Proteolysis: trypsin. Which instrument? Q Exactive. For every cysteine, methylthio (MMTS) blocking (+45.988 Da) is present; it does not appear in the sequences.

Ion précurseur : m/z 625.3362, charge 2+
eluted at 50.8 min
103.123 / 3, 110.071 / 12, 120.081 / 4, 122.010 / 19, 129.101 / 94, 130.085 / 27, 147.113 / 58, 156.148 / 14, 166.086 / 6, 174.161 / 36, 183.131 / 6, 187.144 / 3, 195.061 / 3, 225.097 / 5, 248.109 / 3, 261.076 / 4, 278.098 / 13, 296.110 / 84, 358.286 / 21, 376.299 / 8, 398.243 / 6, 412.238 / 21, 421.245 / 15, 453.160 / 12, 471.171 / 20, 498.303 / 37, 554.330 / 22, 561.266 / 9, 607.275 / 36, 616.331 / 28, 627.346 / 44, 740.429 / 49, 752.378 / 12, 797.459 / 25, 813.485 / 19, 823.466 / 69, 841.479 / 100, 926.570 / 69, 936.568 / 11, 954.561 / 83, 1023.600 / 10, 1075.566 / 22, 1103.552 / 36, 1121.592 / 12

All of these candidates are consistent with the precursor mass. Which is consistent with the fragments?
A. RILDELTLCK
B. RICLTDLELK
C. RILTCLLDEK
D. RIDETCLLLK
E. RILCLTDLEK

Which one? A, RILDELTLCK. Matched b and y ion counts: 9 for A, 2 for B, 2 for C, 2 for D and 2 for E.

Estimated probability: 99%
Fragment assignments: y(1) 147.113 | y(2) 296.110 | b(4) 498.303 | b(5) 627.346 | b(6) 740.429 | b(7) 841.479 | b(7)++ 421.245 | b(8) 954.561 | b(9) 1103.552 | y(1)-H2O 129.101 | y(1)-NH3 130.085 | y(2)-H2O 278.098 | b(7)-H2O 823.466 | b(7)-H2O++ 412.238 | a(7) 813.485 | a(8) 926.570 | a(9) 1075.566 | p-H2O++ 616.331